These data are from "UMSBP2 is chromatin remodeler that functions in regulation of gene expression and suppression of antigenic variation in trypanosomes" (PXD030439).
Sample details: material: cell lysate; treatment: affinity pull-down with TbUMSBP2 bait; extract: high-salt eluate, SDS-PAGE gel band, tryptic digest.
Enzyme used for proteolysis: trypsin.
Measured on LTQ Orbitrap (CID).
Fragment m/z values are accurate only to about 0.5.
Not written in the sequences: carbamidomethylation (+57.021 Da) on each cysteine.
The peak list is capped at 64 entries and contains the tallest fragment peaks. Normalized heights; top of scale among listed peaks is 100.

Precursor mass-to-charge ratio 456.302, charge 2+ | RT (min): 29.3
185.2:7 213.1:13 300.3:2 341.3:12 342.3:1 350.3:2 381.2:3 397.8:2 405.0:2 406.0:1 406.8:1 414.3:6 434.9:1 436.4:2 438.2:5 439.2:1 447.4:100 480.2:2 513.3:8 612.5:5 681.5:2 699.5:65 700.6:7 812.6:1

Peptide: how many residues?
It has 9 residues.

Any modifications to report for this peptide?
Modifications to report: none.

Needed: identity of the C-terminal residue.
It is lysine (K).

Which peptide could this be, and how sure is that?
VLSVVPGIK
Conf.: 99%

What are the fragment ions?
{"447.4": "parent-H2O(2+)", "699.5": "y7", "213.1": "b2", "341.3": "y7-H2O(2+)", "513.3": "y5", "185.2": "a2", "700.6": "y7 isotope", "414.3": "y4", "612.5": "y6", "381.2": "b4-H2O", "681.5": "y7-H2O"}